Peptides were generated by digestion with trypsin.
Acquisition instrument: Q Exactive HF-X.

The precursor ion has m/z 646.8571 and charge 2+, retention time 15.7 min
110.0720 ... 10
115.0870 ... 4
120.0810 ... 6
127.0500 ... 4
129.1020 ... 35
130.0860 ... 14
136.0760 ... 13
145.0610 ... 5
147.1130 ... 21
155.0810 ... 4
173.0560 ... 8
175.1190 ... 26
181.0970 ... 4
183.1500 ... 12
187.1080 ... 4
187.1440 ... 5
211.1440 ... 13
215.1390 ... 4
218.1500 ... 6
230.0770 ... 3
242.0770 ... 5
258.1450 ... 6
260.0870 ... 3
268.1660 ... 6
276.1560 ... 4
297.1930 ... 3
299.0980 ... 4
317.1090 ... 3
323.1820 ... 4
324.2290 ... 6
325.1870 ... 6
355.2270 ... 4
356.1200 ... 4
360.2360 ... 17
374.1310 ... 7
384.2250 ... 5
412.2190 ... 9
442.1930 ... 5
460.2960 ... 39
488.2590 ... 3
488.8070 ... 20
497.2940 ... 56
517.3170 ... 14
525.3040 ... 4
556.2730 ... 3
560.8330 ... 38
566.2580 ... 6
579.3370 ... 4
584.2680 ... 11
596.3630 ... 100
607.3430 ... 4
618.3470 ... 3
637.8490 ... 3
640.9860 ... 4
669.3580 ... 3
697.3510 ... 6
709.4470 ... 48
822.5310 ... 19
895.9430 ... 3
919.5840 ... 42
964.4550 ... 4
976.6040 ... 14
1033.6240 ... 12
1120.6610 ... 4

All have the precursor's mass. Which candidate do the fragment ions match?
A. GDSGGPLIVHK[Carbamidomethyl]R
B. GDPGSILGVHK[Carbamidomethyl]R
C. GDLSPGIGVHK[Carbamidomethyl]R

Answer: A
Matched b and y ion counts: 21 for A, 9 for B and 9 for C.

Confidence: probable
Labelled peaks: 596.3630 is y4, 497.2940 is y3, 709.4470 is y5, 919.5840 is y7, 460.2960 is y7^2, 560.8330 is y10^2, 175.1190 is y1, 488.8070 is y8^2, 822.5310 is y6, 360.2360 is y2, 517.3170 is y9^2, 976.6040 is y8, 211.1440 is int(PL), 183.1500 is int(PL-CO), 1033.6240 is y9, 584.2680 is b7, 110.0720 is H immonium, 173.0560 is b2, 374.1310 is b5, 566.2580 is b7-H2O, 697.3510 is b8, 268.1660 is int(GPL), 324.2290 is int(PLI), 325.1870 is int(GGPL), 145.0610 is a2, 242.0770 is b3-H2O, 1120.6610 is y10, 356.1200 is b5-H2O, 579.3370 is y4-NH3, 155.0810 is int(GP), 323.1820 is int(HK[Carbamidomethyl]), 299.0980 is b4-H2O, 618.3470 is y11^2, 637.8490 is precursor-H2O^2, 317.1090 is b4, 260.0870 is b3, 556.2730 is a7, 669.3580 is a8